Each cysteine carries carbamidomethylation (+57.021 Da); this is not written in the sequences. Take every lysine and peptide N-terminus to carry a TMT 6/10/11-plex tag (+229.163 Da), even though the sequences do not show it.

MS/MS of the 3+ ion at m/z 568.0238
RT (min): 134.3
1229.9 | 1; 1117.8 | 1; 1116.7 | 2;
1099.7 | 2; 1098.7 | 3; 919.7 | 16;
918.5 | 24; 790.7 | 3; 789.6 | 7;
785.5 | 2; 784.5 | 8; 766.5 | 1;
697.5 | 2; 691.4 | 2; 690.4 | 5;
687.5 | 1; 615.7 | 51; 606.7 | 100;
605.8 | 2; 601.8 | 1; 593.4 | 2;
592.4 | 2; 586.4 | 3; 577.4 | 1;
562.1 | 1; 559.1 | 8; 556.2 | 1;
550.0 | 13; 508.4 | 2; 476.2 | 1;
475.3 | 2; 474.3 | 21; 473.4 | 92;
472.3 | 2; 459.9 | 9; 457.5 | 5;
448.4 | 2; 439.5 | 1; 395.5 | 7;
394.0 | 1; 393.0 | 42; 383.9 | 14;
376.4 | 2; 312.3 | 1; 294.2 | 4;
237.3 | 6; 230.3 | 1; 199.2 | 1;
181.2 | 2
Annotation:
237.3 → y2++
294.2 → y3++
376.4 → y1
383.9 → y5-H2O++
393.0 → y5++
395.5 → b5++
457.5 → y6++
459.9 → b6++
473.4 → y2
474.3 → y2 isotope
508.4 → b7++
550.0 → b8-H2O++
559.1 → b8++
577.4 → b3
586.4 → y3
606.7 → b9-H2O++
615.7 → b9++
690.4 → b4
691.4 → b4 isotope
784.5 → y5
785.5 → y5 isotope
789.6 → b5
790.7 → b5 isotope
918.5 → b6
1098.7 → b8-H2O
1099.7 → b8-H2O isotope
1116.7 → b8
1117.8 → b8 isotope
Call: VFTLVEPTLPK
Confidence: confident, 99%
Mods: only the fixed ones | Elemental formula: C76[13C]8H138N14[15N]2O20 | Precursor error: +0.8 ppm | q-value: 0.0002 | Stretches of unproven order: V1-T3

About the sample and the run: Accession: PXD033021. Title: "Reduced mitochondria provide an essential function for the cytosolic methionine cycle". Derived from Paratrimastix pyriformis. Recorded for this sample: material: cells; tmt channels: differential centrifugation subcellular fractions (LOPIT). Peptides were generated by digestion with trypsin. Data were collected with CID fragmentation on Orbitrap Fusion. MS2 resolution: low (0.5 m/z tolerance).